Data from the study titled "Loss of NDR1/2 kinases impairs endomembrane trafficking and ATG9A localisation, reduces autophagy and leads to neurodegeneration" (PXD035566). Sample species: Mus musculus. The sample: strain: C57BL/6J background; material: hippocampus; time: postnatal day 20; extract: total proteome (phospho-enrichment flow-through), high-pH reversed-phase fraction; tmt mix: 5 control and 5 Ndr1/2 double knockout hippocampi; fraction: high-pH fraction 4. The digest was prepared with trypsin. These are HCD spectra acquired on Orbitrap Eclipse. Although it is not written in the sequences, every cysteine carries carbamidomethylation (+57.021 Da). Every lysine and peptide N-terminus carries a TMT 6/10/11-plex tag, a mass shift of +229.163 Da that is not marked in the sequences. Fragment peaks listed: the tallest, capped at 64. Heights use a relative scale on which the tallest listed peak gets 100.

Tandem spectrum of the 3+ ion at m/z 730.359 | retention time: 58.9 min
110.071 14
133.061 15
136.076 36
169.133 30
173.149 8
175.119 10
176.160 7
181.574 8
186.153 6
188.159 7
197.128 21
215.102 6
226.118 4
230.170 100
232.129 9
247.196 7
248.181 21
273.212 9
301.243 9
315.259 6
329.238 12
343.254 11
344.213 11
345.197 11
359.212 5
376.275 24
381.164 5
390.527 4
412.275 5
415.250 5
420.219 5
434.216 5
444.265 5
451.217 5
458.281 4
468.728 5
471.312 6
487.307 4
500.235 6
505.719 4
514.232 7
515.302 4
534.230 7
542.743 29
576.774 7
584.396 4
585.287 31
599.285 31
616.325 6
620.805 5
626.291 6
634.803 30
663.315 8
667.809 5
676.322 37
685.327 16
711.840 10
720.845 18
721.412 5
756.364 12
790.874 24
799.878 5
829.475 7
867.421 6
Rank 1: DRDNHCGLATAASYPVVN
Certainty: secure
Share of listed intensity explained: 62% | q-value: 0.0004 | Taxon: Mus musculus | Observed mass: 2188.055 Da
Peak annotations: 110.071 (immonium H), 133.061 (y1), 136.076 (immonium Y), 169.133 (internal PV-CO), 197.128 (internal PV), 215.102 (y2-NH3), 230.170 (tag ion), 232.129 (y2), 345.197 (b1), 434.216 (b5²⁺), 505.719 (b6-NH3²⁺), 514.232 (b6²⁺), 534.230 (b7-NH3²⁺), 542.743 (b7²⁺), 599.285 (b8²⁺), 616.325 (b3), 626.291 (b9-NH3²⁺), 634.803 (b9²⁺), 676.322 (b10-H2O²⁺), 685.327 (b10²⁺), 711.840 (b11-H2O²⁺), 720.845 (b11²⁺), 756.364 (b12²⁺), 790.874 (b13-H2O²⁺), 799.878 (b13²⁺), 867.421 (b5)